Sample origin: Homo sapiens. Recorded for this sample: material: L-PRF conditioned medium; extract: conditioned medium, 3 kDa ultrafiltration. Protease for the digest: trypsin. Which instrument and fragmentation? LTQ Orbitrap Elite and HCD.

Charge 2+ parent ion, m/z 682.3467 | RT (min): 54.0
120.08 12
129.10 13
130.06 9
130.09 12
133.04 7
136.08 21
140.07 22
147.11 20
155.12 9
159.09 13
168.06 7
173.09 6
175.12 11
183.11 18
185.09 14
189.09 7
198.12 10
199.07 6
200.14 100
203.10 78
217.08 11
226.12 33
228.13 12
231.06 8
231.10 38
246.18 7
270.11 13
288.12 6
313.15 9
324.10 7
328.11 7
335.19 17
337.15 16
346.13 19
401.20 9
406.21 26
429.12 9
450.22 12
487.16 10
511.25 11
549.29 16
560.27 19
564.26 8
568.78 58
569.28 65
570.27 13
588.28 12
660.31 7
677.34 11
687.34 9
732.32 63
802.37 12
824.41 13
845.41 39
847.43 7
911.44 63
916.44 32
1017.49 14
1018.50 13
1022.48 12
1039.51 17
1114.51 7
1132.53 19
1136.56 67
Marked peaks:
- imm. F, 120.08
- y1-H2O, 129.10
- y1-NH3, 130.09
- y1, 147.11
- a2, 200.14
- b2, 228.13
- int. PQS, 313.15
- y3, 335.19
- y4, 450.22
- y9-H2O 2+, 511.25
- y5, 549.29
- y10-NH3 2+, 560.27
- y10 2+, 568.78
- y10 2+ isotope, 569.28
- int. PQSFQ, 588.28
- y6-NH3, 660.31
- y6, 677.34
- b6, 687.34
- y7, 824.41
- y8, 911.44
- y9-NH3, 1022.48
- y9, 1039.51
- y10, 1136.56
Candidate: NLPQSFQVDTSK
Chance of being right: 0.99
Close rivals: none found
PTMs: none; Formula: C59H94N16O21; Monoisotopic mass: 1362.6779 Da; Error: +0.7 ppm; Intensity explained: 46%; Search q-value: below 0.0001; Source protein: Filamin-A (FLNA, P21333); Residues: 1466-1477; Precursor neutral mass: 1362.679 Da; Cleavage: one end was not made by the enzyme; Order not shown by the fragments: N1-L2, T10-S11